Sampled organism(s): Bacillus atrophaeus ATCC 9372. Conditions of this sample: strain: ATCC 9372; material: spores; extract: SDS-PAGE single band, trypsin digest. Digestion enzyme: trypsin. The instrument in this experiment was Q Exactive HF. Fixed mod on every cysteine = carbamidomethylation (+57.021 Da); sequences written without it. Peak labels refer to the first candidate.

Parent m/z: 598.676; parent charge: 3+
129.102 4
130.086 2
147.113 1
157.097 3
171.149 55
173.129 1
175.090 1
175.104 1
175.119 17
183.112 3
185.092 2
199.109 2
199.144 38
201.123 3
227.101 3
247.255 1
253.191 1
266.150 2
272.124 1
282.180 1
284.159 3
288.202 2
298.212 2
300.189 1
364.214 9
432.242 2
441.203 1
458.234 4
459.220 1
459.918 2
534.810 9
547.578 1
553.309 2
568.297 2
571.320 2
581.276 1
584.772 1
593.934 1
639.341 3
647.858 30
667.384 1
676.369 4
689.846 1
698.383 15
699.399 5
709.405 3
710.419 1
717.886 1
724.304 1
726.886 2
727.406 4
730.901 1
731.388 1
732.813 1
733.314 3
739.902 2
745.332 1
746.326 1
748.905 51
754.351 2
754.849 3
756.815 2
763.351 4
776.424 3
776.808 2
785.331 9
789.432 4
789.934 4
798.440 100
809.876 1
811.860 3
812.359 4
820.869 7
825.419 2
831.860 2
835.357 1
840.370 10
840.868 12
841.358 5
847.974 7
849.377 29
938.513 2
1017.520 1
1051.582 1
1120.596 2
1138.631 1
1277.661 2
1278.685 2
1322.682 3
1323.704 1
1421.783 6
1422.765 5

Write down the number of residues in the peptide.
Number of residues: 16.

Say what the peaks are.
175.12 -> y1 +R; 458.23 -> y4 +PAD; 571.32 -> y5 +I; 364.21 -> y6(2+) +R; 534.81 -> y9(2+) +LLD; 647.86 -> y11(2+) +PE; 698.38 -> y12(2+) +T; 748.91 -> y13(2+) +T; 798.44 -> y14(2+) +V; 847.97 -> y15(2+) +V; 199.14 -> b2 +VV; 298.21 -> b3 +V; 553.31 -> y5-18; 709.41 -> y6-18; 825.42 -> y7-17; 1051.58 -> y9-17; 639.34 -> y11-17(2+); 739.90 -> y13-18(2+); 789.43 -> y14-18(2+); 789.93 -> y14-17(2+); 171.15 -> a2; 173.13 -> internal-VT-28; 183.11 -> internal-VT-18; 199.11 -> internal-TP; 201.12 -> internal-VT; 227.10 -> internal-PE; 282.18 -> internal-IPA; 300.19 -> internal-VVT; 568.30 -> internal-PELLD

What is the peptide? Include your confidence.
  VVVTTPELLDRIPADR (99%)

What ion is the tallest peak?
m/z 798.440 is labelled y14(2+), which refers to the last 14 residues (VTTPELLDRIPADR), charge 2+.

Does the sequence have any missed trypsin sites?
1, located after R11.